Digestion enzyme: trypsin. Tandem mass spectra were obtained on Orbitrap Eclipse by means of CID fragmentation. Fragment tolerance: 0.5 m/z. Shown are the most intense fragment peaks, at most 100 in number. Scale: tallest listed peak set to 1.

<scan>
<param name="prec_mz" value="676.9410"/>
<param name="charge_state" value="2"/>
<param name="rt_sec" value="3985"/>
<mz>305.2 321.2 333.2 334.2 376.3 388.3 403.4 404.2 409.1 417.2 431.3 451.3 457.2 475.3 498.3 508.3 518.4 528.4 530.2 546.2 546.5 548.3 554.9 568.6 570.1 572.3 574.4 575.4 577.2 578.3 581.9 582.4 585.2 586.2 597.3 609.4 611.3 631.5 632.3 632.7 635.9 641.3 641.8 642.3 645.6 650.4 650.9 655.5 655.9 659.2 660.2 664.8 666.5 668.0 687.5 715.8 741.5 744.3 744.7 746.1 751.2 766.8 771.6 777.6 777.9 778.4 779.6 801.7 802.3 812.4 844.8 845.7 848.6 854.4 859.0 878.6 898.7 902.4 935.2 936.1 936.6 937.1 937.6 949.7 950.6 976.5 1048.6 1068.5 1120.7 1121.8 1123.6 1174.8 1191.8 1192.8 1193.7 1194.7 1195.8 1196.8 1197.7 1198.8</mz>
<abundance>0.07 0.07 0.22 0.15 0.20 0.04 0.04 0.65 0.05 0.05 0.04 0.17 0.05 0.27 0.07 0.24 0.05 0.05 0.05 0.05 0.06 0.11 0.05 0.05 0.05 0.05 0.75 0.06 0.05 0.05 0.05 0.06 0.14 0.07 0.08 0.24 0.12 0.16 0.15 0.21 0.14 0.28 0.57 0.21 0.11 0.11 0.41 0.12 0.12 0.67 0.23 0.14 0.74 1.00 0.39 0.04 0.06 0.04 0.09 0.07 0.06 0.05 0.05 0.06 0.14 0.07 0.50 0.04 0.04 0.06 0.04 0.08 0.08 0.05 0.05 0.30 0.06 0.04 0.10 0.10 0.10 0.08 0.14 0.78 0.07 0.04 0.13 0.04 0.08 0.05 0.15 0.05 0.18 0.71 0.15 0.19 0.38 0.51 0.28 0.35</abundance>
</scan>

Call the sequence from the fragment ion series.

For the precursor at m/z 676.9410 in charge state 2+, the neutral mass is 1351.867 Da.

y series (read from the C-terminus; start 19.018, water plus a proton):
y1 451.3: +432.3 = K(+304.21)
y2 508.3: +57.0 = G
y3 609.4: +101.1 = T
y4 666.5: +57.1 = G
y5 779.6: +113.1 = L/I
y6 878.6: +99.0 = V
y7 949.7: +71.1 = A
Difference between MH+ and the last y ion: 403.2 = V with the terminal +304.21

b ions, from the N-terminus, starting at a proton (1.007):
b1 404.2: +403.2 = V with the terminal +304.21
b2 475.3: +71.1 = A
b3 574.4: +99.1 = V
b4 687.5: +113.1 = L/I
b6 845.7: +158.2 = perhaps A + S, or G + T (order unknown)
Step from the final b ion to the whole peptide (MH+ - H2O): 489.2 = perhaps G + K(+304.21) (order unknown)

Matched peptide: [TMTpro]-VAVLGTGK[TMTpro]. Calculated mass: 1351.868 Da. The ladders do not distinguish L from I.

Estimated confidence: secure
Ion assignments: a1 = 376.3 | b1 = 404.2 | y1 = 451.3 | b2 = 475.3 | y2 = 508.3 | b3 = 574.4 | b3 isotope = 575.4 | y3 = 609.4 | y4 = 666.5 | p-H2O^2 = 668.0 | b4 = 687.5 | y5 = 779.6 | b6 = 845.7 | y6 = 878.6 | y7 = 949.7 | y7 isotope = 950.6